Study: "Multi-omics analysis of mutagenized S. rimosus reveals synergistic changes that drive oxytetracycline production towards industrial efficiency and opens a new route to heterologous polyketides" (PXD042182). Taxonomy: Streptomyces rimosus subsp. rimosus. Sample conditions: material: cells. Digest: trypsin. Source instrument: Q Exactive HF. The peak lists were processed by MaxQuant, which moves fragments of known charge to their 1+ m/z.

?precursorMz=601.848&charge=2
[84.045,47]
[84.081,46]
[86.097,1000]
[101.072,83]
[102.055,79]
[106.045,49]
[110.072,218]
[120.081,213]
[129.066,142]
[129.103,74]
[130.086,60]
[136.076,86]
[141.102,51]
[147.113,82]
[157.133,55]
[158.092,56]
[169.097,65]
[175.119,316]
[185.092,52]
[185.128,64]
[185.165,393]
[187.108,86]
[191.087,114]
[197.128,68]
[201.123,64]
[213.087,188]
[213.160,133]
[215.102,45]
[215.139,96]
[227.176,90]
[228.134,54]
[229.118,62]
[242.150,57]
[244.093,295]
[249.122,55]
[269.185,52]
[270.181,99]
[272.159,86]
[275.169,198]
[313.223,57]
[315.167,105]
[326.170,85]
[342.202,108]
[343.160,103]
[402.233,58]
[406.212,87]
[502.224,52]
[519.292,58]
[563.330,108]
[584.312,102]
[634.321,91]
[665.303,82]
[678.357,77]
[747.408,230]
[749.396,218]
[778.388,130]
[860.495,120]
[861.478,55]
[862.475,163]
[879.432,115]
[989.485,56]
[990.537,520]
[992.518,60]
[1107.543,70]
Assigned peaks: 86.097 immonium L/I | 101.072 internal GA-CO | 120.081 immonium F | 129.066 internal GA | 157.133 internal AL-CO | 158.092 y1-NH3 | 175.119 y1 | 185.128 internal AL | 185.165 a2 | 213.160 b2 | 228.134 internal VGA | 242.150 internal GAL | 270.181 b3 | 563.330 y5 | 678.357 y6 | 749.396 y7 | 862.475 y8 | 990.537 y10
Best hit: LVGALADALGFR 0.99
PTMs: none | Formula: C55H91N15O15 | Intensity explained: 47% | Bond coverage: 7 of 11 | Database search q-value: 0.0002 | Protein match: UvrABC system protein A (uvrA4, A0ABY3Z8P0) | Organism: Streptomyces rimosus | Residues the ladder does not order: L1-V2, A8-F11